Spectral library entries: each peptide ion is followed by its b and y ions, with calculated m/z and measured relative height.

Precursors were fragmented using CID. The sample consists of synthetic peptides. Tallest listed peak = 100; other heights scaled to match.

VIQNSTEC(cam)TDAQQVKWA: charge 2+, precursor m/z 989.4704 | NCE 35
276.134 1 y2
341.218 4 b3
404.229 52 y3
455.261 5 b4
503.298 18 y4
542.293 13 b5
631.356 20 y5
643.341 5 b6
668.304 1 y11²⁺
759.415 17 y6
762.343 1 y13²⁺
772.384 11 b7
830.452 23 y7
851.907 6 b15²⁺
883.394 51 y15²⁺
932.414 10 b8
939.936 3 y16²⁺
945.479 100 y8
1033.462 10 b9
1046.526 17 y9
1148.489 17 b10
1206.557 32 y10
1219.526 20 b11
1335.600 18 y11
1347.584 27 b12
1436.647 15 y12
1475.643 26 b13
1523.679 11 y13
1574.712 86 b14
1637.722 13 y14
1702.807 13 b15
1765.781 1 y15

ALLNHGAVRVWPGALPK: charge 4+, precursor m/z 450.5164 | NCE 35
147.113 3 y1
179.128 1 y3²⁺
185.128 46 b2
214.647 1 y4²⁺
243.158 1 y5²⁺
244.166 3 y2
275.161 1 b5²⁺
291.684 5 y6²⁺
298.213 3 b3
303.672 1 b6²⁺
311.519 1 b9³⁺
339.190 1 b7²⁺
341.875 1 y9³⁺
344.542 1 b10³⁺
357.250 3 y3
374.898 1 y10³⁺
384.724 1 y7²⁺
388.724 1 b8²⁺
398.577 1 y11³⁺
406.568 3 b11³⁺
412.255 2 b4
417.584 1 y12³⁺
428.287 5 y4
434.258 2 y8²⁺
438.919 3 b12³⁺
457.926 1 b13³⁺
463.270 20 y13³⁺
466.775 1 b9²⁺
481.605 2 b14³⁺
485.308 5 y5
501.284 83 y14³⁺
512.309 2 y9²⁺
516.309 2 b10²⁺
549.314 1 b5
561.843 6 y10²⁺
576.674 100 y16³⁺
582.361 6 y6
597.361 4 y11²⁺
606.336 1 b6
609.349 10 b11²⁺
625.872 16 y12²⁺
677.373 1 b7
686.386 10 b13²⁺
694.401 10 y13²⁺
721.904 6 b14²⁺
751.423 1 y14²⁺
768.440 1 y7
776.441 1 b8
778.446 1 b15²⁺
864.507 1 y16²⁺
867.509 1 y8
1031.611 1 b10

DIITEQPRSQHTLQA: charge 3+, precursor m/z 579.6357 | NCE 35
218.114 1 y2
229.118 15 b2
285.156 1 y5²⁺
331.198 1 y3
342.202 6 b3
349.185 1 y6²⁺
432.245 1 y4
443.250 3 b4
477.256 1 b8²⁺
519.278 5 y9²⁺
520.772 2 b9²⁺
569.304 1 y5
572.293 1 b5
583.307 1 y10²⁺
647.829 8 y11²⁺
653.331 2 b11²⁺
697.363 1 y6
698.352 44 y12²⁺
700.351 2 b6
703.855 2 b12²⁺
754.894 100 y13²⁺
760.397 3 b13²⁺
784.395 1 y7
797.404 1 b7
811.436 1 y14²⁺
824.426 7 b14²⁺
940.496 1 y8
953.505 1 b8
1037.549 1 y9
1040.537 1 b9
1165.607 1 y10
1294.650 1 y11